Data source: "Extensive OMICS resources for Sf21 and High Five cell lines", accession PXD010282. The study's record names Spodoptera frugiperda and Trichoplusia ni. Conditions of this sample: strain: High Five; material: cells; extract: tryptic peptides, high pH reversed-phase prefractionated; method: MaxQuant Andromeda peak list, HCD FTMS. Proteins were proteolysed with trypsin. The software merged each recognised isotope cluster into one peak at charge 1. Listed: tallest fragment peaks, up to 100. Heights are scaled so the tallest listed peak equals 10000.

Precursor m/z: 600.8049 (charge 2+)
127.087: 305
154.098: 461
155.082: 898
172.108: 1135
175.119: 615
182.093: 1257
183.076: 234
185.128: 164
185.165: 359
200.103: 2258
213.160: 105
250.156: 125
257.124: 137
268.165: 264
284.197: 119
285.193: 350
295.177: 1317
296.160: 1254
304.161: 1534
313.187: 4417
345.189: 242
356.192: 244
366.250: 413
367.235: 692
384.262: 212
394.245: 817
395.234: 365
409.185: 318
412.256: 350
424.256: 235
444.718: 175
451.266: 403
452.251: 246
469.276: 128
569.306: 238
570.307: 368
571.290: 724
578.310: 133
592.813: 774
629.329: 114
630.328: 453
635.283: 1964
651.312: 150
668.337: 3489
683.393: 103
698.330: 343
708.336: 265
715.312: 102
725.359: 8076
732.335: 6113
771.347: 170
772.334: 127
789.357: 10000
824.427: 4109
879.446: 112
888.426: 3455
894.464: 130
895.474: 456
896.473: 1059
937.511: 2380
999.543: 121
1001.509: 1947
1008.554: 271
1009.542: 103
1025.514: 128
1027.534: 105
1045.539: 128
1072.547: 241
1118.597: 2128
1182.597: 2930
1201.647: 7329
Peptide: QALVGPPESM[Oxidation]R
ID confidence: confident
Modifications: oxidation on M10
Molecular formula: C50H85N15O17S
Calculated monoisotopic mass: 1199.5969 Da
Intensity explained: 73%
Bonds covered: 8 of 10
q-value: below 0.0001
Precursor neutral mass: 1199.595 Da
Residues whose order the peaks leave open: P7-E8, S9-M10
Identified fragments: {"y7": 789.357, "y7-64": 725.359, "y6": 732.335, "b3": 313.187, "y8-64": 824.427, "y6-64": 668.337, "y8": 888.426, "y9-64": 937.511, "b2": 200.103, "y5": 635.283, "y9": 1001.509, "b3-18": 295.177, "b2-18": 182.093, "b3-17": 296.160, "a2": 172.108, "int GP": 155.082, "b4-18": 394.245, "int LVGP": 367.235, "y1": 175.119, "b5-18": 451.266, "int LV-28": 185.165, "b4": 412.256, "a3": 285.193, "y3": 409.185, "int GP-28": 127.087, "y10-64": 1008.554, "b5-17": 452.251, "y3-64": 345.189, "y10": 1072.547, "b2-17": 183.076, "a4": 384.262, "y8^2": 444.718, "y7-18": 771.347, "int AL": 185.128, "b5": 469.276, "y7-17": 772.334, "int ALV": 284.197, "int LV": 213.160, "y6-17": 715.312}